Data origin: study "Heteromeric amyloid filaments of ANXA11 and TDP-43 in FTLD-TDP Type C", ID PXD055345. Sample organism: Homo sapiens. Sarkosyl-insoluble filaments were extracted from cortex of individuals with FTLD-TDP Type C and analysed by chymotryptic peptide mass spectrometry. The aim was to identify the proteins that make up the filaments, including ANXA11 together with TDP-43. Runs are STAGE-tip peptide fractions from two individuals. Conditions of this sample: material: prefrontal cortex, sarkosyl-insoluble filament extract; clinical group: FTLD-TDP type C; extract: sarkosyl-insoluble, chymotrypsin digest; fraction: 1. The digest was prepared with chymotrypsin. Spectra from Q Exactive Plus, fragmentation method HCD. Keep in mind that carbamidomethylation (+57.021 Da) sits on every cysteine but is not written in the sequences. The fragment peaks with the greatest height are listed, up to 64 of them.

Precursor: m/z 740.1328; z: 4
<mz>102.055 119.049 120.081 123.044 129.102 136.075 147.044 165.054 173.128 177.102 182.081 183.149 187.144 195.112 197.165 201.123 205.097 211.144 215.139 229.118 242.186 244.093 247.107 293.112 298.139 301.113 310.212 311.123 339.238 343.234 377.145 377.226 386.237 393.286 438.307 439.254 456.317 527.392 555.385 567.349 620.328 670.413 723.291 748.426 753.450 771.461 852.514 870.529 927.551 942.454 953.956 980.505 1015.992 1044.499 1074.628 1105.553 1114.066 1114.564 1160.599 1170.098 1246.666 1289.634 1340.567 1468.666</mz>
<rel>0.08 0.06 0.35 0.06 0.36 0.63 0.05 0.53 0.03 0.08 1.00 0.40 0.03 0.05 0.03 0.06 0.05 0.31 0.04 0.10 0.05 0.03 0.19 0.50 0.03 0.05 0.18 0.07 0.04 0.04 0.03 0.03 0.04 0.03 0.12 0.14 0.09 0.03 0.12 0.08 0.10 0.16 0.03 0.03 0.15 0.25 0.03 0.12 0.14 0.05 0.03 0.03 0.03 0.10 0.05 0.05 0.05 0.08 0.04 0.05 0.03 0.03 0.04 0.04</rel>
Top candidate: KLTIVDTVGFGDQINKDDSYKPIVEY (0.99)
PTMs: none
Chemical formula: C134H209N31O44
Mass error: -1.6 ppm
Bonds covered: 15 of 25
From protein: Septin-11 (SEPTIN11, Q9NVA2)
Position in protein: 95-120
Protein's organism: Homo sapiens
Stretches of unproven order: K1-L2, G11-D12, Q13-D18, S19-Y20, P22-V24
Peak labels: imm E at 102.055 | imm F at 120.081 | imm Y at 136.075 | internal TV-CO at 173.128 | internal GF-CO at 177.102 | y1 at 182.081 | internal PI-CO at 183.149 | internal LT-CO at 187.144 | internal TV at 201.123 | internal GF at 205.097 | internal PI at 211.144 | internal LT at 215.139 | internal VE at 229.118 | b2 at 242.186 | internal DQ at 244.093 | y2-H2O at 293.112 | internal GDQ at 301.113 | internal PIV at 310.212 | y2 at 311.123 | internal KPI at 339.238 | b3 at 343.234 | internal GFGD at 377.145 | b7-H2O 2+ at 377.226 | b7 2+ at 386.237 | b4-H2O at 438.307 | internal PIVE at 439.254 | b4 at 456.317 | a5 at 527.392 | b5 at 555.385 | y5 at 620.328 | b6 at 670.413 | y6 at 748.426 | b7-H2O at 753.450 | b7 at 771.461 | b8-H2O at 852.514 | b8 at 870.529 | b9 at 927.551 | y16 2+ at 942.454 | b18 2+ at 980.505 | y17 2+ at 1015.992 | y18 2+ at 1044.499 | b10 at 1074.628 | b20 2+ at 1105.553 | b21-H2O 2+ at 1160.599 | b12 at 1246.666